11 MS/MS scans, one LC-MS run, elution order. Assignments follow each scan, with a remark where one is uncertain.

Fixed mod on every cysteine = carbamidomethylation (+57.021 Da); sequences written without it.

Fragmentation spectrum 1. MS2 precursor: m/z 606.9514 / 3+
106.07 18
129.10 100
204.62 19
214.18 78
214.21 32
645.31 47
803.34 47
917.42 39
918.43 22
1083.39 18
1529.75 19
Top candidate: SKGEAGTGDVSNATTHMR
Reliability: 0.60
Also possible: none in contention
Marked peaks:
* 645.31 = y5
* 803.34 = b9
* 917.42 = y8

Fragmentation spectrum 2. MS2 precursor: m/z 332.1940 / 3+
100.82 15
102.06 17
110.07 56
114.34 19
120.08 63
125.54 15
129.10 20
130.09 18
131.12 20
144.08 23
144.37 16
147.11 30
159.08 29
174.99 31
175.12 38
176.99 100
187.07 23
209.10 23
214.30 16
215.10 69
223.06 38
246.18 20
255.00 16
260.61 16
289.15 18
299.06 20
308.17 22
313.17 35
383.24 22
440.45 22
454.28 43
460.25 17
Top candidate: no peptide assigned

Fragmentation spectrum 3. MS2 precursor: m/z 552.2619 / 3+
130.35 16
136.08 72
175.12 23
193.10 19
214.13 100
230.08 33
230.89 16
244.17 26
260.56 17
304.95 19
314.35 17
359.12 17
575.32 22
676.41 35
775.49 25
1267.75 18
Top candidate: NDEYDNEVYRLPK
Reliability: 0.90
Also possible: none in contention
Precursor mass error: +0.2 ppm
Protein match: Adenosylhomocysteinase (ahcY, P9WGV3)
Position in protein: 439-451
Species: Mycobacterium tuberculosis
Marked peaks:
* 136.08 = Y immonium
* 230.08 = b2
* 244.17 = y2
* 359.12 = b3
* 676.41 = y5
* 775.49 = y6

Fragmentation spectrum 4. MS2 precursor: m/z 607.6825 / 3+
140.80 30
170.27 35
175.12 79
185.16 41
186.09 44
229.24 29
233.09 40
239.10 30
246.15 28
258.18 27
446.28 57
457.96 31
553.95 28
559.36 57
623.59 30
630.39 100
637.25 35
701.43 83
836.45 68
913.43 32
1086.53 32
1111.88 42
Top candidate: VLIHSATGGVGQAAISIAR
Reliability: 0.90
Also possible: none in contention
Precursor mass error: -0.6 ppm
Protein match: Mycocerosate synthase (mas, A0ABD4Q2W2)
Position in protein: 1562-1580
Species: Mycobacterium tuberculosis
Marked peaks:
* 175.12 = y1
* 185.16 = a2
* 246.15 = y2
* 446.28 = y4
* 559.36 = y5
* 630.39 = y6
* 701.43 = y7
* 836.45 = b9

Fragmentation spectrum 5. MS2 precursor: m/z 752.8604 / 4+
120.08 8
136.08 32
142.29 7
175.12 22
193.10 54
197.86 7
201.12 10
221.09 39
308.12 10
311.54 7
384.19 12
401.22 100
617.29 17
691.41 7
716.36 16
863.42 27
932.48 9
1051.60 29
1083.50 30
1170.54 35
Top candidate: not identified
Part of the spectrum fits: GYISGYFVTDPER (2+), giving y1 175.12, b2 221.09, y3 401.22, y5 617.29, y6 716.36, y7 863.42, y10 1170.54

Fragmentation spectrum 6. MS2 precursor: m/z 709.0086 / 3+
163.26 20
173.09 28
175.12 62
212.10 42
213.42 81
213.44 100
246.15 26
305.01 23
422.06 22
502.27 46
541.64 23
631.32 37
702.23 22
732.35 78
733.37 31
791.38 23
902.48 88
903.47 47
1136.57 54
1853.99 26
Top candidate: ATFCQPNVASFGLTEQQAR
Reliability: 0.90
Also possible: none in contention
Precursor mass error: -0.9 ppm
Protein match: Dihydrolipoyl dehydrogenase (lpdC, P9WHH9)
Position in protein: 348-366
Species: Mycobacterium tuberculosis
Marked peaks:
* 173.09 = b2
* 175.12 = y1
* 212.10 = int(PN)
* 246.15 = y2
* 502.27 = y4
* 631.32 = y5
* 732.35 = y6
* 902.48 = y8
* 1136.57 = y10

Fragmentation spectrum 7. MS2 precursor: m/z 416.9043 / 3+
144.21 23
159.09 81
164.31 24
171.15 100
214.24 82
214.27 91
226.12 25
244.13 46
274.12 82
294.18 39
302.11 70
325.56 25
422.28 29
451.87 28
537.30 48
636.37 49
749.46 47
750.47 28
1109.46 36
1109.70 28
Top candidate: VVDWLVDKFK
Reliability: 0.99
Also possible: none in contention
Precursor mass error: -0.3 ppm
Protein match: Chaperone protein DnaK (dnaK, P9WMJ9)
Position in protein: 208-217
Species: Mycobacterium tuberculosis
Marked peaks:
* 159.09 = W immonium
* 171.15 = a2
* 244.13 = int(DK)
* 274.12 = int(DW-CO)
* 294.18 = y2
* 302.11 = int(DW)
* 422.28 = y3
* 537.30 = y4
* 636.37 = y5
* 749.46 = y6

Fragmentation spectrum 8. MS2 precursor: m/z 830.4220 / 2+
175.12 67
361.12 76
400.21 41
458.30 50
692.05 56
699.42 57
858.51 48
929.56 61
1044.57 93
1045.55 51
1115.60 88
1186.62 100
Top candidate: LACEAADAALTDLVAR
Reliability: 0.90
Also possible: none in contention
Precursor mass error: -0.2 ppm
Marked peaks:
* 175.12 = y1
* 361.12 = int(ACE)
* 458.30 = y4
* 858.51 = y8
* 929.56 = y9
* 1044.57 = y10
* 1115.60 = y11
* 1186.62 = y12

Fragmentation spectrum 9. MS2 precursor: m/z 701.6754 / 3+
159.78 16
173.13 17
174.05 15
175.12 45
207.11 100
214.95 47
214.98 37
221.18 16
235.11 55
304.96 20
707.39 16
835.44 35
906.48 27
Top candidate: SFGSDPATVTAYAGAYAQGLR
Reliability: 0.90
Also possible: none in contention
Precursor mass error: -1.2 ppm
Protein match: Beta-hexosaminidase LpqI (lpqI, L7N6B0)
Position in protein: 194-214
Species: Mycobacterium tuberculosis
Marked peaks:
* 175.12 = y1
* 207.11 = a2
* 235.11 = b2
* 707.39 = y6
* 835.44 = y8
* 906.48 = y9

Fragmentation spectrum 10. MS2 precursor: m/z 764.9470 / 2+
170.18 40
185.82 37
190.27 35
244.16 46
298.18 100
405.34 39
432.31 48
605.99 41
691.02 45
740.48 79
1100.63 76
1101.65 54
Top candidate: TTLLSCLGGILRPK
Reliability: 0.60
Also possible: none in contention
Marked peaks:
* 244.16 = y2
* 298.18 = b3-H2O
* 740.48 = y7
* 1100.63 = y10

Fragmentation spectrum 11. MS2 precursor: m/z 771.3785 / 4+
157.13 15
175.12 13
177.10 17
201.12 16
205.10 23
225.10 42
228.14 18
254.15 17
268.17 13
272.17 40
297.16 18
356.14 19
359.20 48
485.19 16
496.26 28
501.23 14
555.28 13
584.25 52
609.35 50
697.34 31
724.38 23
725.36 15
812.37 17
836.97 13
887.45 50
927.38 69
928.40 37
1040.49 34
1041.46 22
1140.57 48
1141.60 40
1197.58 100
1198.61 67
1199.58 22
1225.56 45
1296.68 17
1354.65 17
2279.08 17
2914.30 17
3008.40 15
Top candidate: no confident match
Part of the spectrum fits: SHMEVLDDLNAIGFANGVGPGVYDIHSPR (4+), giving y1 175.12, b2 225.10, b3 356.14, y3 359.20, y4 496.26, b5 584.25, y5 609.35, y6 724.38, b7 812.37, b11 1225.56

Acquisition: The sample under study is from Mycobacterium tuberculosis. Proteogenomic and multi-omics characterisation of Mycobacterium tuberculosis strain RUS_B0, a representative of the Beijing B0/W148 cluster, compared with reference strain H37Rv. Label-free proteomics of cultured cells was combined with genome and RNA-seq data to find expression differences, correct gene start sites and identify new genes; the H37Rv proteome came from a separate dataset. Proteolysis: trypsin. Acquisition was done on Q Exactive.